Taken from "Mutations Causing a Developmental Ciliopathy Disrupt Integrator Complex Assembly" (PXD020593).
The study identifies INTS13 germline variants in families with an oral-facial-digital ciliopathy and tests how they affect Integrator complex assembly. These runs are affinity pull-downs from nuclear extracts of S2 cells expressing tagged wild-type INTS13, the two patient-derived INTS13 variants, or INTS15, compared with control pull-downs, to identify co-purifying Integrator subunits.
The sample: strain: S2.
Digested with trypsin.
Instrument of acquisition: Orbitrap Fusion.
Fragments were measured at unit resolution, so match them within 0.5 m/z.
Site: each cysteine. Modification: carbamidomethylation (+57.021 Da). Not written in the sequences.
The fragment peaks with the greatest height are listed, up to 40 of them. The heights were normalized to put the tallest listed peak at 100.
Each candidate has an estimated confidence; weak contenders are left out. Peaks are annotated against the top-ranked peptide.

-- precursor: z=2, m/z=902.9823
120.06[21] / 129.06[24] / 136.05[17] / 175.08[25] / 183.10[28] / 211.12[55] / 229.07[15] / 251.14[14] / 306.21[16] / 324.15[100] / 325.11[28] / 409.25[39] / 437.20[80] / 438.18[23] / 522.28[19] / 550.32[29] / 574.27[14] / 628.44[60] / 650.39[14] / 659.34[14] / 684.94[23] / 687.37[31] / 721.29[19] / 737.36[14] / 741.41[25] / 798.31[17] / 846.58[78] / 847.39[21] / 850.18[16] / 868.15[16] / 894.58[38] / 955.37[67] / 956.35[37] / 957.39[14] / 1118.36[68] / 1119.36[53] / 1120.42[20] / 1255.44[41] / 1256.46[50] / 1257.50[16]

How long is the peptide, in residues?
15 residues in total.

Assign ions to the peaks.
175.08: y1 +R, 650.39: y5, 721.29: y6 +A, 955.37: y8 +SF, 1118.36: y9 +Y, 1255.44: y10 +H, 628.44: y10++, 684.94: y11++ +I, 741.41: y12++ +L, 798.31: y13++ +L, 846.58: y14++ +P, 211.12: b2 +IP, 324.15: b3 +L, 437.20: b4 +L, 550.32: b5 +I, 687.37: b6 +H, 229.07: y2-NH3, 306.21: b3-H2O, 183.10: a2, 409.25: a4, 522.28: a5, 659.34: a6, 120.06: imm(F), 136.05: imm(Y), 438.18: b4 iso1, 956.35: y8 iso1, 1119.36: y9 iso1

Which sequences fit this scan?
#1 IPLLIHYSFASMWAR, probability 99%

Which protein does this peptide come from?
RNA helicase (fs(1)Yb, A0A075BHV8, Drosophila melanogaster), residues 704 to 718 (not unique: other genes encoding it, 1).

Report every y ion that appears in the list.
y1, y5, y6, y8, y9, y10, y11, y12, y13 and y14.

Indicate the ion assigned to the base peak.
The ion b3 gives the peak at m/z 324.15; it corresponds to the first 3 residues (IPL), charge 1+.